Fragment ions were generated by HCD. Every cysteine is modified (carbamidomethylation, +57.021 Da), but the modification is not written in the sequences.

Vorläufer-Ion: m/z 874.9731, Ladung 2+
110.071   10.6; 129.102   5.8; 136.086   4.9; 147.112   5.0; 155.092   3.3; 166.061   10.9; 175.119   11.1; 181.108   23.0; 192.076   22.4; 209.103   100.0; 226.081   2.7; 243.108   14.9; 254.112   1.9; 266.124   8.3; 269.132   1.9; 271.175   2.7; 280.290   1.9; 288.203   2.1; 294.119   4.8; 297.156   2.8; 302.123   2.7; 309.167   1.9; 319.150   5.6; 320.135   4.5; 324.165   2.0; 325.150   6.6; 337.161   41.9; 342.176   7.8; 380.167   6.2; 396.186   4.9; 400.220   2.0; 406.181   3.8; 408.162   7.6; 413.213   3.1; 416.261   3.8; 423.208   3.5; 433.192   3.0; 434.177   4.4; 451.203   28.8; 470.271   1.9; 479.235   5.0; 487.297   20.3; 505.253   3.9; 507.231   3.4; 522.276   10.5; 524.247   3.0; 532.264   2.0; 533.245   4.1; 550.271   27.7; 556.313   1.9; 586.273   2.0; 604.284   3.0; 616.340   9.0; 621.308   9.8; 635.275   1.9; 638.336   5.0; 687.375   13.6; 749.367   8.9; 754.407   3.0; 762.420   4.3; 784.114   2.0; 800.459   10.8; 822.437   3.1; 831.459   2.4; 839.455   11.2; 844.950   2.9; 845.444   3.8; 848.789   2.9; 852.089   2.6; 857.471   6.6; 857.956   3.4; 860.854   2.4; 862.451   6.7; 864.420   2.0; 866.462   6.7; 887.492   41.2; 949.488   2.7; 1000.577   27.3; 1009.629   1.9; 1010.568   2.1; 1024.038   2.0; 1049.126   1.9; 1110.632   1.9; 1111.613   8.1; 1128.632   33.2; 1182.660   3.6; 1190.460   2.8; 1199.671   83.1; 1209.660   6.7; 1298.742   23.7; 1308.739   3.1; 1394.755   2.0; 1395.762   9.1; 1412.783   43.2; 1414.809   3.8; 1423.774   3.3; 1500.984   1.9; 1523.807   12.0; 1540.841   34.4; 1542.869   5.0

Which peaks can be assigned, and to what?
175.119 is y1 +R | 288.203 is y2 +L | 416.261 is y3 +Q | 487.297 is y4 +A | 616.340 is y5 +E | 687.375 is y6 +A | 800.459 is y7 +L | 887.492 is y8 +S | 1000.577 is y9 +L | 1128.632 is y10 +Q | 1199.671 is y11 +A | 1298.742 is y12 +V | 1412.783 is y13 +N | 1540.841 is y14 +Q | 839.455 is y15++ +H | 209.103 is b2 +AH | 337.161 is b3 +Q | 451.203 is b4 +N | 550.271 is b5 +V | 621.308 is b6 +A | 749.367 is b7 +Q | 862.451 is b8 +L | 949.488 is b9 +S | 271.175 is y2-NH3 | 470.271 is y4-NH3 | 1110.632 is y10-H2O | 1111.613 is y10-NH3 | 556.313 is y10-NH3++ | 1395.762 is y13-NH3 | 1523.807 is y14-NH3 | 319.150 is b3-H2O | 320.135 is b3-NH3 | 433.192 is b4-H2O | 434.177 is b4-NH3 | 532.264 is b5-H2O | 533.245 is b5-NH3 | 604.284 is b6-NH3 | 181.108 is a2 | 309.167 is a3 | 423.208 is a4 | 522.276 is a5 | 866.462 is precursor-NH3++ | 243.108 is internal QN | 266.124 is internal HQ | 342.176 is internal QNV | 380.167 is internal HQN | 400.220 is internal AQLS | 413.213 is internal QNVA | 479.235 is internal HQNV | 110.071 is immonium H

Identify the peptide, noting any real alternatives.
AHQNVAQLSLAEAQLR (confident)

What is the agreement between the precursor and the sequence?
We calculate m/z 874.9737, so the error is -0.7 ppm.

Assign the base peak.
The ion b2 gives the peak at m/z 209.103; it corresponds to the first 2 residues (AH), charge 1+.